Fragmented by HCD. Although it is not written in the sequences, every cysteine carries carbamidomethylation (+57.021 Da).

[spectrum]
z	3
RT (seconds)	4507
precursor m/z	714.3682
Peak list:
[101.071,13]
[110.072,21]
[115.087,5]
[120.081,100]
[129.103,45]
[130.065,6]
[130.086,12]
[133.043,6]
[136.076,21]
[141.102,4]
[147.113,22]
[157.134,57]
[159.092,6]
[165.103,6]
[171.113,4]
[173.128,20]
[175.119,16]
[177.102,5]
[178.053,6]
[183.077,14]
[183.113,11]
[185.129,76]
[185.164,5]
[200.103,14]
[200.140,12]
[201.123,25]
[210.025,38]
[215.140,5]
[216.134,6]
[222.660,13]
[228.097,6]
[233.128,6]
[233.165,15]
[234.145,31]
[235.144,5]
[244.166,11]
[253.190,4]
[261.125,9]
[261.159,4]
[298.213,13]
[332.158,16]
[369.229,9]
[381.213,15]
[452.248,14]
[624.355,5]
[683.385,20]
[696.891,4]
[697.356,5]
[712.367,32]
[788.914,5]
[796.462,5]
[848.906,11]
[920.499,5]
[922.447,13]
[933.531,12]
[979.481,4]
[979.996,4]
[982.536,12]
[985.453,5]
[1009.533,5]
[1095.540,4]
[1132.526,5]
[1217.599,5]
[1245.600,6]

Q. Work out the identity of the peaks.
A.
m/z 147.113: y1 +K
m/z 234.145: y2 +S
m/z 381.213: y3 +F
m/z 452.248: y4 +A
m/z 712.367: y6 +PY
m/z 1009.533: y9 +PSI
m/z 848.906: y14 2+
m/z 922.447: y15 2+ +F
m/z 185.129: b2 +IA
m/z 298.213: b3 +L
m/z 129.103: y1-H2O
m/z 130.086: y1-NH3
m/z 216.134: y2-H2O
m/z 157.134: a2
m/z 173.128: SI-CO internal
m/z 183.113: SI-H2O internal
m/z 201.123: SI internal
m/z 233.128: PY-CO internal
m/z 233.165: LF-CO internal
m/z 261.125: PY internal
m/z 261.159: LF internal
m/z 332.158: PYA internal
m/z 101.071: Q immonium
m/z 120.081: F immonium
m/z 133.043: C(cam) immonium
m/z 136.076: Y immonium

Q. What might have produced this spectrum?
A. IALFCQENRPSIPYAFSK - confident, 99%